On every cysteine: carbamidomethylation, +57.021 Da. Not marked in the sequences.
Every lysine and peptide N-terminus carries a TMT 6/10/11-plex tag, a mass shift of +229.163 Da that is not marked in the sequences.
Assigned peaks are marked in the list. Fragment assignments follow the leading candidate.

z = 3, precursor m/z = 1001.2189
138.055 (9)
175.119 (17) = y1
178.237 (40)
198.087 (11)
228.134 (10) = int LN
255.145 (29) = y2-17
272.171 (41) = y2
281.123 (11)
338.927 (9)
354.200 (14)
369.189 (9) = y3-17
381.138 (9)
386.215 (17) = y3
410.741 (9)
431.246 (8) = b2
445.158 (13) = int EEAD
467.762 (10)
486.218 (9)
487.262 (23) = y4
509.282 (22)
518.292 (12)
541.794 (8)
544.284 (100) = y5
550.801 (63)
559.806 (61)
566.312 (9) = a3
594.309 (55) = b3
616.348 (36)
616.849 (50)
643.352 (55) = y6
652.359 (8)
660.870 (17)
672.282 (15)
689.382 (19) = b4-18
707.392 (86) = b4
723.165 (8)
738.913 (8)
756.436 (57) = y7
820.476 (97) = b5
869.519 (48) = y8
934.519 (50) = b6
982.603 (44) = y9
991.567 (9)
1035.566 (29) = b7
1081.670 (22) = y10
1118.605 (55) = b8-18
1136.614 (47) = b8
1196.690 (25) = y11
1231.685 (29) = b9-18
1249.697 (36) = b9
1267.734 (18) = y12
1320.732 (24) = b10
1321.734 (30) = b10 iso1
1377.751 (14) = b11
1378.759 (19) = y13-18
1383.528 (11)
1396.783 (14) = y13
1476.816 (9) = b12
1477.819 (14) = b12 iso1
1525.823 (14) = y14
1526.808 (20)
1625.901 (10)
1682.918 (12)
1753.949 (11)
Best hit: SNYLLNTTIAGVEEADVLLLVGTNPR (99%)
Modified residues: only the fixed ones | Share of listed intensity explained: 70% | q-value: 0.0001 | Organism: Felis catus | Observed mass: 3000.635 Da

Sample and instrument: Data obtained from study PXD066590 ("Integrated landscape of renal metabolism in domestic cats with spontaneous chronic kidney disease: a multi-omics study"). Sample: Felis catus. Sample conditions: material: kidney medulla. The peptides result from digestion with trypsin. Acquisition was done on Orbitrap Fusion Lumos.